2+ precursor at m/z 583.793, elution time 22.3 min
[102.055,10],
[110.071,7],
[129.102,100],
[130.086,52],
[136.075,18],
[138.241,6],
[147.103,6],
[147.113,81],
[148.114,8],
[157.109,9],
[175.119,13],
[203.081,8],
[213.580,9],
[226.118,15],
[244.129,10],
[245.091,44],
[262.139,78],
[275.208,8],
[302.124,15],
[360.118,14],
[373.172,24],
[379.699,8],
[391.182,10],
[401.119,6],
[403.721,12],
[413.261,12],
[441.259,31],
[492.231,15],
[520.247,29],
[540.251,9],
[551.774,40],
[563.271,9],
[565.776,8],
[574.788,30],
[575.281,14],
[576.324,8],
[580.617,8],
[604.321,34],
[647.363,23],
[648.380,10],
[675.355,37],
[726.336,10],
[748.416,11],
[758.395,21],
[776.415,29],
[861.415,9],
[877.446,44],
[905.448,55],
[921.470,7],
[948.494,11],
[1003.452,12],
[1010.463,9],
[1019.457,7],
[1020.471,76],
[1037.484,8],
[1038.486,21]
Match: RGQVYATEDK [confident]
Molecular formula: C49H79N15O18; Calculated monoisotopic mass: 1165.5728 Da; Share of listed intensity explained: 68%; Backbone bonds with an ion: 7 of 9; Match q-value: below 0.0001; Protein: Popeye domain-containing protein 1 (Popdc1, Q9ES83)
Marked peaks: 129.10 is y1-H2O, 147.11 is y1, 262.14 is y2, 1020.47 is b9, 905.45 is b8, 130.09 is y1-NH3, 675.36 is b6, 604.32 is b5, 441.26 is b4, 574.79 is prec-H2O 2+, 776.42 is b7, 373.17 is y3-H2O, 647.36 is a6, 758.40 is b7-H2O, 136.08 is imm Y, 492.23 is y4, 575.28 is prec-NH3 2+, 413.26 is a4, 1003.45 is b9-NH3, 748.42 is a7, 244.13 is y2-H2O, 102.06 is imm E, 391.18 is y3, 726.34 is y6, 563.27 is y5, 1010.46 is y9, 576.32 is a5, 148.11 is y1 M+1, 379.70 is b7-H2O 2+

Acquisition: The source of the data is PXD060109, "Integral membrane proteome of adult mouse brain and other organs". organism=Mus musculus. Recorded for this sample: genotype: wild type; material: heart; extract: integral membrane fraction (carbonate-extracted); time: adult. Protease: trypsin.